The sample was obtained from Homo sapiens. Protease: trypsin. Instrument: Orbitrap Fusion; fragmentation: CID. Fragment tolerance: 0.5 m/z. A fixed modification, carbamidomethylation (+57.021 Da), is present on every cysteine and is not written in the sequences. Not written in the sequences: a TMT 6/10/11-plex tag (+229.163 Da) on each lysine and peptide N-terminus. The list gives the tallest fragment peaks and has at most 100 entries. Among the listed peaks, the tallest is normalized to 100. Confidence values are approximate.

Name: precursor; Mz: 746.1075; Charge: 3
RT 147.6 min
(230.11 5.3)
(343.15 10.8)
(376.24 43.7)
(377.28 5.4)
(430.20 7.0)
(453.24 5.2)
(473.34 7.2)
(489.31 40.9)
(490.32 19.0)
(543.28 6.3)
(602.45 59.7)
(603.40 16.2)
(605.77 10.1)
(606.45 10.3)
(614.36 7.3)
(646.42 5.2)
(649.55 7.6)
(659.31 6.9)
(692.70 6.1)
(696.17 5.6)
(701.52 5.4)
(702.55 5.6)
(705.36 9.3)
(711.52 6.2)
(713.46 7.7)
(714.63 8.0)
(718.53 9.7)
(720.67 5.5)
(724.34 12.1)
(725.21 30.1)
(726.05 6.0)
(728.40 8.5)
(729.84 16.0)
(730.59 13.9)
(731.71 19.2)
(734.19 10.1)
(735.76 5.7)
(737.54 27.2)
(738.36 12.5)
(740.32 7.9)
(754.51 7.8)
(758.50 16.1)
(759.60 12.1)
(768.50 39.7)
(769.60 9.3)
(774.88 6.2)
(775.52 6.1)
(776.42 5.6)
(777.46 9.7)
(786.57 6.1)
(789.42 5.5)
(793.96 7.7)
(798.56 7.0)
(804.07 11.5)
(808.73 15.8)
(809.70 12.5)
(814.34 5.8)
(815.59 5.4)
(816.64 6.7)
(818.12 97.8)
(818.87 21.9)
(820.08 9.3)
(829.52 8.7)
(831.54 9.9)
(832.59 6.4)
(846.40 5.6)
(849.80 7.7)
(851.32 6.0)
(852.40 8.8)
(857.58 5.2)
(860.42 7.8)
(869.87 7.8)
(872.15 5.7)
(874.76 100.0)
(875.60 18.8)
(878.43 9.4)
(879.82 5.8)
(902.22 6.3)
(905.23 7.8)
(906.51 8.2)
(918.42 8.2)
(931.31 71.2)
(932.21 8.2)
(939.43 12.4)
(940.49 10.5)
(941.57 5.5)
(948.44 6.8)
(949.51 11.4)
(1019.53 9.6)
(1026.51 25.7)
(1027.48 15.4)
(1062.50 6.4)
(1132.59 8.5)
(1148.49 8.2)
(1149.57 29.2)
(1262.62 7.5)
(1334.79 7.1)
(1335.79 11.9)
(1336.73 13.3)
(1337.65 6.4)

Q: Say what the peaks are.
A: y1 at 376.24 | y2 at 489.31 | y3 at 602.45 | y4 at 701.52 | y5 at 758.50 | y9 2+ at 605.77 | y10 2+ at 649.55 | b4 at 705.36 | b6 at 939.43 | b7 at 1026.51 | b12 2+ at 768.50 | b13 2+ at 818.12 | b14 2+ at 874.76 | b15 2+ at 931.31 | y3 13C at 603.40 | b7 13C at 1027.48

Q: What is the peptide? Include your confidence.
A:
1. FLTNAYSPVQQGVIIK (very strong, 99%)

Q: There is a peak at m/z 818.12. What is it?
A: The ion observed at m/z 818.12 is b13 2+. It represents the first 13 residues (FLTNAYSPVQQGV), charge 2+.

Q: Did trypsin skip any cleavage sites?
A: The peptide contains none.

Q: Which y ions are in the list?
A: y1, y2, y3, y4, y5, y9 and y10.

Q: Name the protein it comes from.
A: PiggyBac transposable element-derived protein 5 (PGBD5, Q8N414), residues 414 to 429.